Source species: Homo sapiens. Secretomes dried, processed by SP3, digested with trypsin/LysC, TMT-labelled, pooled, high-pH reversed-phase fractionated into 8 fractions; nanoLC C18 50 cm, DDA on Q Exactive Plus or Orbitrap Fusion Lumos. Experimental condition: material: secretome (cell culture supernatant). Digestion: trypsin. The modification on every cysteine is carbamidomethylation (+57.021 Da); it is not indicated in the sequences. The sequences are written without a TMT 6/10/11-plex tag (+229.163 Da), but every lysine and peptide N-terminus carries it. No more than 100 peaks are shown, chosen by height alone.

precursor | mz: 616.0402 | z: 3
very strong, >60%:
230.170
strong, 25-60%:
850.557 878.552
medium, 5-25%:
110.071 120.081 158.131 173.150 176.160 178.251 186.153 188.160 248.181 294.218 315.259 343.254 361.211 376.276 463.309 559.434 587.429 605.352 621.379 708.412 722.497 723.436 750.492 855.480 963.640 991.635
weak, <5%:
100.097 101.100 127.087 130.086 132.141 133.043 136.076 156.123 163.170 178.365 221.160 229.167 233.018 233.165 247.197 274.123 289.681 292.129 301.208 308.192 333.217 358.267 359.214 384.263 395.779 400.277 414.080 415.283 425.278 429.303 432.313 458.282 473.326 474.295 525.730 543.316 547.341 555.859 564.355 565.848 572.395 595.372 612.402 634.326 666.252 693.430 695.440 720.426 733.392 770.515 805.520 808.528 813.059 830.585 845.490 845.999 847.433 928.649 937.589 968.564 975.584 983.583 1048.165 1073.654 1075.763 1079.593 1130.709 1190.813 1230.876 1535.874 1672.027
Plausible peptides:
#1 KYQIFSGTSK (prob. 99%)
Modifications: only the fixed ones
Calculated mass: 1845.0969 Da
Backbone bonds with an ion: 9 of 9
Source protein: N-myc-interactor (NMI, Q13287)
Location: 245-254
Taxon: Homo sapiens
Precursor neutral mass: 1845.099 Da
Residues whose order the peaks leave open: none
Peak labels: 120.081 immonium F, 136.076 immonium Y, 230.170 tag ion, 292.129 FSG internal, 294.218 b1(2+), 358.267 y1-H2O, 376.276 y1, 463.309 y2, 559.434 a1, 564.355 y3, 587.429 b1, 621.379 y4, 708.412 y5, 722.497 a2, 750.492 b2, 850.557 a3, 855.480 y6, 878.552 b3, 963.640 a4, 968.564 y7, 991.635 b4, 1079.593 y8-NH3